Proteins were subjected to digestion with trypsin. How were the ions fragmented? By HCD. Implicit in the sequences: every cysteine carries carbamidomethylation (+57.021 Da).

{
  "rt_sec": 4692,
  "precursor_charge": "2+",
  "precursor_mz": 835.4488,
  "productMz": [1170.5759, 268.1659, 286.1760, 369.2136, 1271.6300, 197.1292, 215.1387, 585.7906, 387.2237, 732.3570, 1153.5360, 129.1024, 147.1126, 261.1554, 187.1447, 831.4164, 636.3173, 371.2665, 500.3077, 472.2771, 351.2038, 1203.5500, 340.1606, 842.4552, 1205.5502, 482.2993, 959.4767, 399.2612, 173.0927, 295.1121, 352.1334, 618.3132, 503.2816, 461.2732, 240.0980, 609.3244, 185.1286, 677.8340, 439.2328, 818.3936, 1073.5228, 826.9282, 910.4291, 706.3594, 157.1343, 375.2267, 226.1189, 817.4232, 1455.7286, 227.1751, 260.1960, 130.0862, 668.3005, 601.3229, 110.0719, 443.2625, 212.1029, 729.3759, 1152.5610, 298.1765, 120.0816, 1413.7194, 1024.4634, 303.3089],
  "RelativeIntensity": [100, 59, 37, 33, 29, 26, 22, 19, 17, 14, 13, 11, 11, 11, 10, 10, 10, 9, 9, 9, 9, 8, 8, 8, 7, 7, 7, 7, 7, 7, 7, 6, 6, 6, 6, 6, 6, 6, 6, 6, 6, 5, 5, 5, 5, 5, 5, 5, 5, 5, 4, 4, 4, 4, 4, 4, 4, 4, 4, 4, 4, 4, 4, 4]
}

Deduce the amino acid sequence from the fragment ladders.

The precursor sits at m/z 835.4488 with charge 2+, so the neutral mass is 1668.883 Da.

Reading from the C-terminal end, the y series starts at water plus a proton (19.018):
y1 147.1126: +128.0948 = K
y2 261.1554: +114.0428 = N
y4 503.2816: +242.1262 = tentatively E + L/I, or K + N, order unknown
y5 618.3132: +115.0316 = D
y6 732.3570: +114.0438 = N
y7 831.4164: +99.0594 = V
y8 959.4767: +128.0603 = Q
y9 1073.5228: +114.0461 = N
y10 1170.5759: +97.0531 = P
y11 1271.6300: +101.0541 = T
Gap from the last y ion to MH+: 398.26 = an unread stretch

b series, reading in from the N-terminus, initial value a proton (1.007):
b2 215.1387: +214.1314 = tentatively L/I + T, order unknown
b3 286.1760: +71.0373 = A
b4 399.2612: +113.0852 = L/I
b5 500.3077: +101.0465 = T

What the steps support is [214.1314 Da]ALTPNQVND[242.1262 Da]NK; they leave the rest open. L is written for L/I.

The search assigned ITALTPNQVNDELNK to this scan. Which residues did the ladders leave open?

- IT: calculated 214.132, observed 214.1314
- EL: calculated 242.127, observed 242.1262
Whole peptide: calculated 1668.868 Da, measured 1668.883.

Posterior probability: 90%
Annotation: y1 at 147.1126; y2 at 261.1554; y4 at 503.2816; y5 at 618.3132; y6 at 732.3570; y7 at 831.4164; y8 at 959.4767; y9 at 1073.5228; y10 at 1170.5759; y10^2 at 585.7906; y11 at 1271.6300; y11^2 at 636.3173; b2 at 215.1387; b3 at 286.1760; b4 at 399.2612; b5 at 500.3077; y1-H2O at 129.1024; y1-NH3 at 130.0862; y10-H2O at 1152.5610; b2-H2O at 197.1292; b3-H2O at 268.1659; b5-H2O at 482.2993; a2 at 187.1447; a4 at 371.2665; precursor-NH3^2 at 826.9282; internal AL-CO at 157.1343; internal TA at 173.0927; internal AL at 185.1286; internal PN at 212.1029; internal PNQ at 340.1606; internal TALT at 387.2237; internal PNQV at 439.2328; internal PNQVND at 668.3005